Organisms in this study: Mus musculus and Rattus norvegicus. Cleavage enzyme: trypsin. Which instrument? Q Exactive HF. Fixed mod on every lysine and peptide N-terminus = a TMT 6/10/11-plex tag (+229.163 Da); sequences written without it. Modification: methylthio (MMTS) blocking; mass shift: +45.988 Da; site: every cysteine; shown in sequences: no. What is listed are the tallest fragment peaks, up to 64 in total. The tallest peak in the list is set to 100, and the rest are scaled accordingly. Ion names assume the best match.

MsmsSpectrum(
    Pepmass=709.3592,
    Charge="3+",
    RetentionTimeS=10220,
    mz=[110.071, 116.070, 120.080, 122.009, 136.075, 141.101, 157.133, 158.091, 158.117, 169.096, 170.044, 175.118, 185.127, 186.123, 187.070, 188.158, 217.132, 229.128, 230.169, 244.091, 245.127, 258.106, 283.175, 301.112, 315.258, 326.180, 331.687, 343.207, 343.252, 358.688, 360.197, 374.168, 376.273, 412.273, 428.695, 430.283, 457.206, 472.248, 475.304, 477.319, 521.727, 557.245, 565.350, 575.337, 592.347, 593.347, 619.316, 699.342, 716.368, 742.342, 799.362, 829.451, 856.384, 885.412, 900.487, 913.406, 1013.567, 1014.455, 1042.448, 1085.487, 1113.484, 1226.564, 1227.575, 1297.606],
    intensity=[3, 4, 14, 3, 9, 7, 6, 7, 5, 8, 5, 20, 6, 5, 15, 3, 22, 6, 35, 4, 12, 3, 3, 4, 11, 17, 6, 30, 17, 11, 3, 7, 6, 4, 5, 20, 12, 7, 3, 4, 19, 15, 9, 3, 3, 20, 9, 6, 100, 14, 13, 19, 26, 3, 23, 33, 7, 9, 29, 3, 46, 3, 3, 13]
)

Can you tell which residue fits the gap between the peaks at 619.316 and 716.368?
The residue mass of proline (P) is 97.053, which matches the gap of 97.052.

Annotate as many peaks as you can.
ion	m/z
imm F	120.080
imm Y	136.075
int(PA-CO)	141.101
int(AL-CO)	157.133
y1-NH3	158.091
int(PA)	169.096
y1	175.118
int(AL)	185.127
int(GE)	187.070
int(PF-CO)	217.132
y2-NH3	229.128
tag ion	230.169
int(GGE)	244.091
int(PF)	245.127
int(GEA)	258.106
int(GGGE)	301.112
a1	315.258
y3-NH3	326.180
y3	343.207
b1	343.252
y6++	358.688
int(PFE)	374.168
b2-H2O	412.273
b2	430.283
y4	472.248
a3	565.350
b3-H2O	575.337
b3	593.347
y5	619.316
y6-NH3	699.342
y6	716.368
b4	742.342
b5	799.362
y7	829.451
b6	856.384
a7	885.412
y8	900.487
b7	913.406
y9	1013.567
a8	1014.455
b8	1042.448
a9	1085.487
b9	1113.484
b10	1226.564
b10 M+1	1227.575
b11	1297.606

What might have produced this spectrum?
LSYCGGGEALAIPFEPAR (confidence 90%)

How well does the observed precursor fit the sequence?
Expected m/z 709.3586; deviation +0.9 ppm.

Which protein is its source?
UPF0598 protein C8orf82 homolog (Q8VE95, Mus musculus), residues 129 to 146 (shared; other genes: 1).

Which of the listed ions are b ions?
b1, b2, b3, b4, b5, b6, b7, b8, b9, b10 and b11.